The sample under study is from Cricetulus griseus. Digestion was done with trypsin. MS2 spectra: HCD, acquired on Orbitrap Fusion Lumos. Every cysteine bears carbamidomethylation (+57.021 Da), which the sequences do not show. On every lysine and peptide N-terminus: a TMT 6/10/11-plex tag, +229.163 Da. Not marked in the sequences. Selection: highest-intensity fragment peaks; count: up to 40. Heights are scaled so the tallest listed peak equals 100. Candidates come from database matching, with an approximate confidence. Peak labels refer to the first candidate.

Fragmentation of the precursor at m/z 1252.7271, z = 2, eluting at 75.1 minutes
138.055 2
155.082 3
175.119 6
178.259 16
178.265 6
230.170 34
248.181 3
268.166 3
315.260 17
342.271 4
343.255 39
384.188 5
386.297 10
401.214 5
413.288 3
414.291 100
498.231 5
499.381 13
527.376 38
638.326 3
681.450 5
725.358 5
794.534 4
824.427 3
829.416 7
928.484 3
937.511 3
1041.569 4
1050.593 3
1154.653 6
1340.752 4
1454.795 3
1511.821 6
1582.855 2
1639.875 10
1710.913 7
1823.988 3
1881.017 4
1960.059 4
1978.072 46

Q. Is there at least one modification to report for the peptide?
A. No.

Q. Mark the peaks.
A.
  175.119 y1
  401.214 y3
  829.416 y7
  928.484 y8
  1041.569 y9
  1154.653 y10
  1340.752 y12
  1454.795 y13
  1511.821 y14
  1582.855 y15
  1639.875 y16
  1710.913 y17
  1823.988 y18
  1881.017 y19
  1978.072 y20
  343.255 b1
  414.291 b2
  527.376 b3
  681.450 b5
  794.534 b6
  384.188 y3-NH3
  498.231 y4-NH3
  725.358 y6-NH3
  1960.059 y20-H2O
  315.260 a1
  386.297 a2
  499.381 a3
  155.082 internal PG
  268.166 internal IPG
  230.170 intact tag

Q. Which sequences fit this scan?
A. IAIPGLAGAGNSVLLVSNLNPER
Confidence in the match: very strong

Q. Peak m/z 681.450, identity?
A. For m/z 681.450, the assignment is b5: the first 5 residues (IAIPG), charge 1+.

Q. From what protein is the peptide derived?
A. Polypyrimidine tract-binding protein 1 (LOC113838085, A0A8C2LBW3), residues 350 to 372 (other genes whose proteins hold it: 8).

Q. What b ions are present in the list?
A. b1, b2, b3, b5 and b6.